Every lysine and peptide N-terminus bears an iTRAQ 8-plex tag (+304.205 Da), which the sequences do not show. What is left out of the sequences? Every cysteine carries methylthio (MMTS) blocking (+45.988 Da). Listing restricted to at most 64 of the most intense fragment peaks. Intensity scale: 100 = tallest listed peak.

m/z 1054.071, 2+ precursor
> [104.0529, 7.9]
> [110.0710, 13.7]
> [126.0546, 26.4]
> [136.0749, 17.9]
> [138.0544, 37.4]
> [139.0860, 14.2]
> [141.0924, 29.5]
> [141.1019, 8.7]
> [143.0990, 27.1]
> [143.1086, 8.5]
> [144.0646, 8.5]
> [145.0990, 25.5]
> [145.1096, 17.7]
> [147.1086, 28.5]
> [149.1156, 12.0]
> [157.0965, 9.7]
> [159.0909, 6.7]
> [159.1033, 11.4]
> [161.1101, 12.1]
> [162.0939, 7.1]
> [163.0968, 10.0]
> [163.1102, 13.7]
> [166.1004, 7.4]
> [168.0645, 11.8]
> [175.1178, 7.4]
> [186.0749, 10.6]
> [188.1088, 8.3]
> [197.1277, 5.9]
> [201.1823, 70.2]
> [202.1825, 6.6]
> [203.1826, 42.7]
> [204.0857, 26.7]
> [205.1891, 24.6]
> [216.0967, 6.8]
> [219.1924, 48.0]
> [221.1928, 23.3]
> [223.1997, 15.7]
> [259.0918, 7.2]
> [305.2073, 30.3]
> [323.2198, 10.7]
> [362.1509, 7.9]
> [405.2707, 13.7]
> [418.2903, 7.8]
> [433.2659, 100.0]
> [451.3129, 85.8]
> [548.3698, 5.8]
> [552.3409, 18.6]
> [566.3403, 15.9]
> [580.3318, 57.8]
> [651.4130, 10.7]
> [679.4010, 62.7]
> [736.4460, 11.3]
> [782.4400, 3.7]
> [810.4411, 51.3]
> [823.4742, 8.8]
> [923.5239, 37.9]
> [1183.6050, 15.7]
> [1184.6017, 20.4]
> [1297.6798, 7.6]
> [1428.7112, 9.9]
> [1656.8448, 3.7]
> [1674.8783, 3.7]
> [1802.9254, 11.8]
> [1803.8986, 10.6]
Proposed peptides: {"QFVMLMETSGLDK": "secure"}
Modified residues: only the fixed ones | Molecular formula: C79[13C]14H155N21[15N]2O27S2 | Calculated mass: 2106.1315 Da | Backbone bonds with an ion: 11 of 12 | Neutral mass: 2106.127 Da | Order taken from the database: M6-E7
Labelled peaks:
433.2659: b1
451.3129: y1
679.4010: b3
580.3318: b2
810.4411: b4
923.5239: b5
305.2073: whole tag
1184.6017: y8
552.3409: a2
566.3403: y2
1183.6050: b7
405.2707: a1
736.4460: y4
651.4130: a3
1428.7112: b10
823.4742: y5
104.0529: M immonium
1297.6798: y9
1674.8783: y12

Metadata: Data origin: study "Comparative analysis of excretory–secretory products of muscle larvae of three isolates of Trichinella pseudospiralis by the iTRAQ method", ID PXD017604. Derived from Trichinella pseudospiralis. Experimental condition: material: excretory-secretory products of muscle larvae; time: muscle larva stage; isolates mixed: USA, Australia, Russia (2 channels each). Digest: trypsin. The data come from Q Exactive.